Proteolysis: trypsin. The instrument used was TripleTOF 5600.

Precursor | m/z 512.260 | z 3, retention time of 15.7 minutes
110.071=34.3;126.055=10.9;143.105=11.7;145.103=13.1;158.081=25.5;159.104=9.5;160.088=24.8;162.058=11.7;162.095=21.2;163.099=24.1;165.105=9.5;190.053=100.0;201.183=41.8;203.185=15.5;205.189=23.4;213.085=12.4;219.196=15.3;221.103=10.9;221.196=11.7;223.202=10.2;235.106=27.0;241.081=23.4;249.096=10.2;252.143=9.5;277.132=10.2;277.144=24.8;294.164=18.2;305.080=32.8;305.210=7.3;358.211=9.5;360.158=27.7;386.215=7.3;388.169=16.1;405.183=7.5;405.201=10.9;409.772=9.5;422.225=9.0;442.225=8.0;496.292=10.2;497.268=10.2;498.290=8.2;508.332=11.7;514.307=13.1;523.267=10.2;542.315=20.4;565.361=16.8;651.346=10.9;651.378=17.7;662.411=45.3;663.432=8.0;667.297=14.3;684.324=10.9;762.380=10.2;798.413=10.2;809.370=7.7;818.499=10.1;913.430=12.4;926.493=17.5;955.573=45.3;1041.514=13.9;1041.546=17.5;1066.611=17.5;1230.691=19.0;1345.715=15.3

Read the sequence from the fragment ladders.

Neutral mass 1533.758 Da (precursor m/z 512.260, 3+).

y ions read from the C-terminal end; the starting point is water plus a proton (19.018):
y2 508.332: +489.314 = a gap that may be G + K(+304.21) (this step gives no order)
y3 565.361: +57.029 = G
y4 662.411: +97.050 = P
y5 818.499: +156.088 = R
y6 955.573: +137.074 = H
y8 1230.691: +275.118 = a gap that may be F + Q (this step gives no order)
y9 1345.715: +115.024 = D
From: last y ion; to: whole peptide (MH+); difference: 189.05 = M(+15.99) with the terminal +42.01

b-ion series, N-terminus onward, starting at 1.007 (a proton):
b1 190.053: +189.046 = M(+15.99) with the terminal +42.01
b2 305.080: +115.027 = D

Result: [Acetyl]-M[Oxidation]D<gap 275.118>HRPG<gap 489.314>, incomplete where a mass is shown.

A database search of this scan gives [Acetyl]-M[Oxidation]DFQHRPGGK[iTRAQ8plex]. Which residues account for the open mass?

275.118: FQ, 275.127 by calculation
489.314: GK[iTRAQ8plex], 489.322 by calculation
Peptide mass: 1533.767 Da (calculated).

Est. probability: 99%
Fragment assignments:
508.332 → y2
565.361 → y3
662.411 → y4
818.499 → y5
955.573 → y6
542.315 → y7++
1230.691 → y8
1345.715 → y9
190.053 → b1
305.080 → b2
1066.611 → y7-NH3
241.081 → b2-CH4SO
162.058 → a1
422.225 → internal QHR
110.071 → immonium H
305.210 → cleaved tag